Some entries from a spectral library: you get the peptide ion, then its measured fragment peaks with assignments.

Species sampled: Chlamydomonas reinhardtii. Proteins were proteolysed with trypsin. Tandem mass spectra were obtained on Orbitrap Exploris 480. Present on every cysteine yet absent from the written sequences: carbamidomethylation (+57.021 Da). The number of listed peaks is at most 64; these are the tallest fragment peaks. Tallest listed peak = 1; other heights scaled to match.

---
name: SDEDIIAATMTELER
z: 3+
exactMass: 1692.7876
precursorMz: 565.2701
mz_values: [157.0611, 157.0975, 157.1344, 158.0931, 159.0924, 159.2364, 167.0930, 174.0340, 175.0723, 175.1195, 183.1499, 185.1293, 188.0715, 197.1292, 199.1812, 201.1247, 203.0670, 205.1002, 208.1580, 215.1395, 229.1186, 243.1345, 245.0785, 249.1103, 254.9059, 275.1152, 304.1624, 332.1101, 336.7055, 342.5466, 358.1624, 360.1022, 369.1918, 385.6249, 417.2464, 422.7531, 447.1377, 476.7158, 502.7481, 532.2277, 535.0712, 542.2128, 546.2896, 560.2219, 627.2521, 647.3365, 728.3340, 744.3427, 760.3618, 778.3808, 779.3801, 879.4241, 880.4315, 932.4614, 950.4672, 951.4606, 1003.4911, 1004.4949, 1021.5137, 1022.5129, 1128.8807]
intensity_values: [0.44, 0.12, 0.12, 0.10, 0.24, 0.08, 0.09, 0.11, 0.20, 0.84, 0.11, 0.11, 0.13, 0.18, 0.16, 0.15, 0.45, 0.19, 0.08, 0.09, 0.16, 0.11, 0.26, 0.14, 0.09, 0.16, 0.13, 0.11, 0.09, 0.09, 0.14, 0.15, 0.16, 0.10, 0.30, 0.09, 0.44, 0.09, 0.10, 0.19, 0.09, 0.10, 0.38, 0.28, 0.12, 1.00, 0.10, 0.12, 0.11, 0.45, 0.47, 0.20, 0.27, 0.13, 0.09, 0.15, 0.12, 0.36, 0.12, 0.15, 0.09]
label: [null, null, "int IA-CO", "y1-NH3", null, null, null, null, "a2", "y1", null, "int IA", null, null, null, "int DI-CO", "b2", null, null, "int EL-CO", "int DI", "int EL", "int DE", null, null, null, "y2", "b3", null, null, "int EDI", "int DED", null, null, "y3", null, "b4", null, null, "a5", null, "b5-H2O", "y4", "b5", null, "y5", null, "b7", "y6-H2O", "y6", null, "y7", null, "y8-H2O", "y8", null, "y9-H2O", null, null, null, null]
Match confidence: 99%

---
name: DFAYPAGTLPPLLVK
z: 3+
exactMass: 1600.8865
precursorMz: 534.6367
mz_values: [155.0820, 159.0924, 167.0565, 169.0980, 175.0881, 175.1201, 183.1499, 190.0872, 207.1134, 211.1448, 221.0850, 223.0824, 225.0434, 226.1197, 227.0411, 233.1274, 235.1079, 239.0952, 241.0933, 246.1815, 249.1107, 254.1520, 257.1623, 263.1031, 263.1400, 275.1151, 283.0479, 297.1020, 299.0625, 301.0592, 308.1978, 309.1554, 324.2292, 332.1614, 333.7306, 334.1405, 351.1408, 393.2857, 410.1755, 421.2812, 422.2407, 465.9135, 472.2194, 481.9434, 492.3555, 497.2057, 498.2096, 520.3494, 522.3059, 544.3476, 553.3531, 569.4014, 635.3898, 646.3335, 648.4457, 666.4554, 732.4417, 759.4217, 779.5428, 823.3680, 919.6010, 937.6183, 990.6378, 1008.6439]
intensity_values: [0.08, 0.12, 0.09, 0.12, 0.07, 0.11, 0.07, 0.05, 0.09, 0.17, 0.36, 0.14, 0.33, 0.13, 0.13, 0.06, 0.84, 0.32, 0.10, 0.09, 0.10, 0.06, 0.05, 0.33, 0.11, 0.07, 0.06, 0.07, 0.16, 0.09, 0.15, 0.22, 0.13, 0.07, 0.18, 0.28, 0.06, 0.06, 0.05, 0.21, 0.06, 0.08, 0.05, 0.17, 0.05, 0.06, 0.07, 0.18, 0.10, 0.11, 0.06, 0.19, 0.08, 0.06, 0.06, 1.00, 0.07, 0.08, 0.06, 0.07, 0.07, 0.07, 0.05, 0.06]
label: [null, null, null, null, null, null, null, null, null, null, null, null, null, "int PAG", null, null, "a2", null, null, "y2", null, null, null, "b2", null, null, null, null, null, null, "int LPP", null, "int PLL", "int AYP", "y6++", "b3", null, null, null, "int LPPL", null, null, null, null, null, "b4", null, "int PPLLV", null, "y11-H2O++", "y11++", "y5", null, null, null, "y6", null, null, "y7", "b8", "y9-H2O", "y9", "y10-H2O", "y10"]
Match confidence: 99%

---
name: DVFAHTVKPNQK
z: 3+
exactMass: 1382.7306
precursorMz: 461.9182
mz_values: [147.1133, 158.0929, 161.0750, 169.0615, 169.0981, 171.1135, 175.1196, 181.0982, 183.0774, 183.1135, 187.1083, 189.0702, 200.1399, 209.1044, 210.0883, 215.1027, 221.1288, 228.0984, 249.1249, 249.9891, 251.9853, 271.1778, 275.1723, 278.1514, 288.2038, 296.1615, 304.1624, 312.1678, 351.9838, 356.1718, 359.0302, 367.6833, 376.6891, 378.5078, 395.1711, 441.2212, 442.2090, 443.2633, 443.9765, 444.2609, 445.2419, 458.7568, 467.2676, 470.7193, 476.2721, 486.2685, 507.2313, 511.7939, 527.2613, 538.2747, 552.2570, 575.7698, 576.3184, 582.3389, 585.3258, 614.3647, 616.3430, 623.3275, 673.3638, 713.4346, 752.3689, 814.4796, 883.4128, 940.4323]
intensity_values: [0.17, 0.08, 0.09, 0.07, 0.07, 0.11, 0.49, 0.06, 0.05, 0.11, 1.00, 0.08, 0.10, 0.09, 0.05, 0.10, 0.31, 0.26, 0.05, 0.07, 0.06, 0.05, 0.06, 0.08, 0.09, 0.06, 0.10, 0.07, 0.06, 0.09, 0.11, 0.11, 0.11, 0.08, 0.06, 0.20, 0.20, 0.10, 0.09, 0.09, 0.08, 0.06, 0.15, 0.68, 0.19, 0.21, 0.18, 0.07, 0.23, 0.16, 0.07, 0.15, 0.10, 0.12, 0.28, 0.07, 0.07, 0.19, 0.36, 0.09, 0.32, 0.20, 0.07, 0.19]
label: ["y1", null, null, null, null, null, null, null, null, null, "a2", null, null, null, null, "b2", null, null, null, null, null, null, "y2", null, null, null, null, null, null, "int FAH", null, null, "b7-H2O++", null, null, null, null, null, null, null, null, null, "y8-H2O++", null, "y8++", "y4", null, "y9++", null, null, "b5-H2O", null, "y10-H2O++", null, "y10++", "y5", null, null, null, "y6", "b7-H2O", "y7", null, null]
Match confidence: 99%

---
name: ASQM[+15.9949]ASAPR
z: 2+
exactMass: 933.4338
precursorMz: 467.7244
mz_values: [147.1137, 158.0934, 159.0775, 167.0826, 174.0589, 175.0721, 175.1195, 186.0881, 195.0776, 198.0883, 203.0667, 204.1346, 212.1038, 214.0830, 216.0988, 217.0828, 219.0936, 226.0828, 232.5909, 234.1458, 242.0783, 255.1464, 259.0751, 269.1258, 271.1076, 272.1724, 286.1530, 287.1362, 330.1116, 338.2080, 343.2097, 347.2053, 347.6875, 379.6846, 388.6909, 426.2399, 430.2412, 434.1733, 435.7264, 450.7220, 459.7270, 475.2640, 476.7668, 501.2790, 518.2569, 534.2833, 560.3539, 562.3204, 577.7932, 584.3165, 586.2984, 602.8228, 603.3217, 635.3073, 648.3146, 675.4052, 676.3397, 682.3239, 695.3560, 712.3765, 732.4164, 766.3834, 776.3765, 780.4402]
intensity_values: [0.18, 0.09, 0.15, 0.11, 0.07, 0.10, 0.28, 0.07, 0.07, 0.07, 0.10, 0.28, 0.06, 0.08, 0.12, 0.08, 0.07, 0.09, 0.07, 0.07, 0.08, 0.16, 0.20, 0.10, 0.30, 0.28, 0.10, 0.06, 0.06, 0.12, 0.24, 0.13, 0.09, 0.24, 0.06, 0.08, 0.65, 0.08, 0.11, 0.20, 0.12, 0.24, 0.12, 1.00, 0.06, 0.07, 0.15, 0.38, 0.21, 0.50, 0.14, 0.07, 0.42, 0.27, 0.55, 0.11, 0.10, 0.07, 0.11, 0.13, 0.12, 0.08, 0.13, 0.12]
label: [null, "y1-NH3", "b2", null, null, null, "y1", null, null, null, null, null, null, null, null, null, null, null, null, null, null, "y2-NH3", null, "b3-H2O", null, "y2", null, "b3", null, null, "y3", null, null, "y7-H2O++", "y7++", null, "y4", "b4", "precursor-CH4SO++", null, null, null, null, "y5", null, null, null, null, null, "y6-CH4SO", null, null, null, null, "y6", null, null, null, null, "y7-CH4SO", null, null, "y7", null]
Match confidence: 99%